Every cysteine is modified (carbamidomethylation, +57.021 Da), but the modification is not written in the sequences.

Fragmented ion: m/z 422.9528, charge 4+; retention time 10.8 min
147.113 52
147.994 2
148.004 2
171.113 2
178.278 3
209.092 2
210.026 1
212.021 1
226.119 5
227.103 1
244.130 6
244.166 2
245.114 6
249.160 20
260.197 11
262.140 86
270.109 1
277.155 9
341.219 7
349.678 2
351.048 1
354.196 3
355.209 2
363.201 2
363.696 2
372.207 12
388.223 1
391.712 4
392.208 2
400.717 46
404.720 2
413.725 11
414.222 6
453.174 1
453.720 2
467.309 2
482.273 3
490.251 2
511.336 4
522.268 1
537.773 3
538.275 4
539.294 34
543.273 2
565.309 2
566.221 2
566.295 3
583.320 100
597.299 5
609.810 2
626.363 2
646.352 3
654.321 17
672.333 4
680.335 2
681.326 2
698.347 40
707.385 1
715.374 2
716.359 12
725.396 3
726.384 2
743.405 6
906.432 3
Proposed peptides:
1) PGDGGSPSKPSDHEPPK, probability 55%
Precursor neutral mass: 1687.782 Da
Peak annotations: 147.113 y1, 244.166 y2, 341.219 y3, 171.113 y3 2+, 906.432 y8, 453.720 y8 2+, 609.810 y11 2+, 270.109 b3, 453.174 b6-H2O

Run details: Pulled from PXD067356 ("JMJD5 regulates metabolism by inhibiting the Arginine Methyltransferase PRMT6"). Organisms in this study: Homo sapiens and Mus musculus. The study asks how the dioxygenase JMJD5 acts on its targets and identifies arginine hydroxylation of ISY1, which then inhibits PRMT6. These runs analyse ISY1 in the presence of wild-type or catalytically dead JMJD5, in triplicate, presumably to detect the JMJD5-dependent hydroxylation. Sample details: genotype: JMJD5 wild type. The peptides come from proteins digested with trypsin. Fragment spectra were generated by HCD and measured on Orbitrap Fusion Lumos.